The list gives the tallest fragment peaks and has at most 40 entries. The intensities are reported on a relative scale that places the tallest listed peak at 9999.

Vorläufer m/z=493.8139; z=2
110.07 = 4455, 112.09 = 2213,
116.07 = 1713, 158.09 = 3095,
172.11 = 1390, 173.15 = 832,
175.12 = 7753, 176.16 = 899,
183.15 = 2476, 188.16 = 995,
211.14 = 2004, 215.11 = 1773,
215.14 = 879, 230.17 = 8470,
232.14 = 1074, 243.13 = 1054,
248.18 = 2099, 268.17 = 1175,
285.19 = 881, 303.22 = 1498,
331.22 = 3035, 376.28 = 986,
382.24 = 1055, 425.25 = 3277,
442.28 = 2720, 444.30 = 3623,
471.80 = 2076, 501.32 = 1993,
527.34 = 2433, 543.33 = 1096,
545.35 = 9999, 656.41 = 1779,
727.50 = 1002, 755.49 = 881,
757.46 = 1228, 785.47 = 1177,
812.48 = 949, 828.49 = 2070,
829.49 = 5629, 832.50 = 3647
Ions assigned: 175.12 y1; 232.14 y2; 442.28 y4; 543.33 y5; 656.41 y6; 331.22 b1; 444.30 b2; 545.35 b3; 755.49 b5; 158.09 y1-NH3; 215.11 y2-NH3; 425.25 y4-NH3; 527.34 b3-H2O; 303.22 a1; 727.50 a5; 183.15 int. PL-CO; 211.14 int. PL; 215.14 int. LT; 268.17 int. PLG; 112.09 imm R-NH3; 230.17 intact tag
Putative IDs:
#1 (+229.16)-TLTPLGR (near certain, 99%)
PTMs: a TMT 6/10/11-plex tag on the N-terminus | Precursor error: +0.9 ppm | Explained intensity: 64% | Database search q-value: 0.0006 | Protein: Serine/threonine-protein phosphatase PGAM5, mitochondrial (PGAM5, Q96HS1) | Position in protein: 119-125 | Protein's organism: Homo sapiens

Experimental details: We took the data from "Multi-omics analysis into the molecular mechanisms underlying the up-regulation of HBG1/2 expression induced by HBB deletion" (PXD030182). Organism(s): Homo sapiens. Recorded for this sample: strain: HUDEP2; material: cells; mixed conditions: wild type and HBB knockout. Protein cleavage by trypsin. Which instrument and fragmentation? LTQ Orbitrap and HCD.